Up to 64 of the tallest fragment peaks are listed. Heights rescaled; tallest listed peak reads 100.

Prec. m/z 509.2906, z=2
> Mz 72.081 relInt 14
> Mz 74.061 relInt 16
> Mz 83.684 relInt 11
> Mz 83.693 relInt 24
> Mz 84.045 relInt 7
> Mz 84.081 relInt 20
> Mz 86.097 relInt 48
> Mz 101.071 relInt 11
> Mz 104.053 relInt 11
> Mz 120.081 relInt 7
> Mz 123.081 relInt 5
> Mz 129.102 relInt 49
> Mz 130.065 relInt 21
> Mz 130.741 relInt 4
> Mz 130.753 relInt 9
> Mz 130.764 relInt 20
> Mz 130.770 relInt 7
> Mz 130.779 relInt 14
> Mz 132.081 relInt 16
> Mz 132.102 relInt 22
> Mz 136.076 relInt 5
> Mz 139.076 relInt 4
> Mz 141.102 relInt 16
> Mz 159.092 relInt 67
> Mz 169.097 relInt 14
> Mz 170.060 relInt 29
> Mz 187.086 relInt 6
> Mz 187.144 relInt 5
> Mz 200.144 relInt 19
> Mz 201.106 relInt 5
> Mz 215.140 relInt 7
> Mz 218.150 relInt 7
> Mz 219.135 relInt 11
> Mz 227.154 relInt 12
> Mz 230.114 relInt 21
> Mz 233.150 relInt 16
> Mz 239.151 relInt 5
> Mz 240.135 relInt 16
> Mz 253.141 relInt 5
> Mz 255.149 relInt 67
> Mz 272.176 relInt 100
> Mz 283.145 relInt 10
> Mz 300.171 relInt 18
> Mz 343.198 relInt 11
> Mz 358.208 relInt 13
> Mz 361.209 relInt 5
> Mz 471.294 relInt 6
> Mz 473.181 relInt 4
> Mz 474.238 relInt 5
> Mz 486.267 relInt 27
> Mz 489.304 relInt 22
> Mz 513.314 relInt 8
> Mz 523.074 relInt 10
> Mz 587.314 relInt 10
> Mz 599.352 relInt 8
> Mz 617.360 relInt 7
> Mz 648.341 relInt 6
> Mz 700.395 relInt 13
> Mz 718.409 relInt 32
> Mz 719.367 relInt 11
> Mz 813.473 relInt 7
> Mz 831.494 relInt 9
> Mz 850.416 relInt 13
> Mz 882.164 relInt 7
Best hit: WLTQKQTL
Probability correct: 0.99
Modifications: none
Elemental formula: C47H76N12O13
Monoisotopic mass: 1016.5655 Da
Matched intensity: 47%
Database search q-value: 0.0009
From protein: Nuclear receptor coactivator 4 (NCOA4, Q13772)
Location: 227-234
Matched peaks:
> Mz 72.081 relInt 14 ann unassigned
> Mz 74.061 relInt 16 ann immonium T
> Mz 83.684 relInt 11 ann unassigned
> Mz 83.693 relInt 24 ann unassigned
> Mz 84.045 relInt 7 ann immonium Q-NH3
> Mz 84.081 relInt 20 ann immonium K-NH3
> Mz 86.097 relInt 48 ann immonium L/I
> Mz 101.071 relInt 11 ann immonium Q
> Mz 104.053 relInt 11 ann unassigned
> Mz 120.081 relInt 7 ann unassigned
> Mz 123.081 relInt 5 ann unassigned
> Mz 129.102 relInt 49 ann unassigned
> Mz 130.065 relInt 21 ann unassigned
> Mz 130.741 relInt 4 ann unassigned
> Mz 130.753 relInt 9 ann unassigned
> Mz 130.764 relInt 20 ann unassigned
> Mz 130.770 relInt 7 ann unassigned
> Mz 130.779 relInt 14 ann unassigned
> Mz 132.081 relInt 16 ann unassigned
> Mz 132.102 relInt 22 ann y1+
> Mz 136.076 relInt 5 ann unassigned
> Mz 139.076 relInt 4 ann unassigned
> Mz 141.102 relInt 16 ann unassigned
> Mz 159.092 relInt 67 ann immonium W
> Mz 169.097 relInt 14 ann unassigned
> Mz 170.060 relInt 29 ann unassigned
> Mz 187.086 relInt 6 ann unassigned
> Mz 187.144 relInt 5 ann unassigned
> Mz 200.144 relInt 19 ann unassigned
> Mz 201.106 relInt 5 ann unassigned
> Mz 215.140 relInt 7 ann y2-H2O+
> Mz 218.150 relInt 7 ann unassigned
> Mz 219.135 relInt 11 ann unassigned
> Mz 227.154 relInt 12 ann unassigned
> Mz 230.114 relInt 21 ann unassigned
> Mz 233.150 relInt 16 ann y2+
> Mz 239.151 relInt 5 ann unassigned
> Mz 240.135 relInt 16 ann unassigned
> Mz 253.141 relInt 5 ann unassigned
> Mz 255.149 relInt 67 ann unassigned
> Mz 272.176 relInt 100 ann a2+
> Mz 283.145 relInt 10 ann unassigned
> Mz 300.171 relInt 18 ann b2+
> Mz 343.198 relInt 11 ann y3-H2O+
> Mz 358.208 relInt 13 ann internal-TQK
> Mz 361.209 relInt 5 ann y3+
> Mz 471.294 relInt 6 ann y4-H2O+
> Mz 473.181 relInt 4 ann unassigned
> Mz 474.238 relInt 5 ann unassigned
> Mz 486.267 relInt 27 ann internal-TQKQ
> Mz 489.304 relInt 22 ann y4+
> Mz 513.314 relInt 8 ann unassigned
> Mz 523.074 relInt 10 ann unassigned
> Mz 587.314 relInt 10 ann unassigned
> Mz 599.352 relInt 8 ann y5-H2O+
> Mz 617.360 relInt 7 ann y5+
> Mz 648.341 relInt 6 ann unassigned
> Mz 700.395 relInt 13 ann y6-H2O+
> Mz 718.409 relInt 32 ann y6+
> Mz 719.367 relInt 11 ann unassigned
> Mz 813.473 relInt 7 ann unassigned
> Mz 831.494 relInt 9 ann y7+
> Mz 850.416 relInt 13 ann unassigned
> Mz 882.164 relInt 7 ann unassigned

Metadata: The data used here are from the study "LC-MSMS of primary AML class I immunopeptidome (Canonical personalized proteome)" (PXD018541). Sample source (organism): Homo sapiens. Sample conditions: material: leukemic blasts; clinical group: acute myeloid leukemia; extract: MHC class I peptides. The samples were not digested with a protease. Instrument: Q Exactive HF.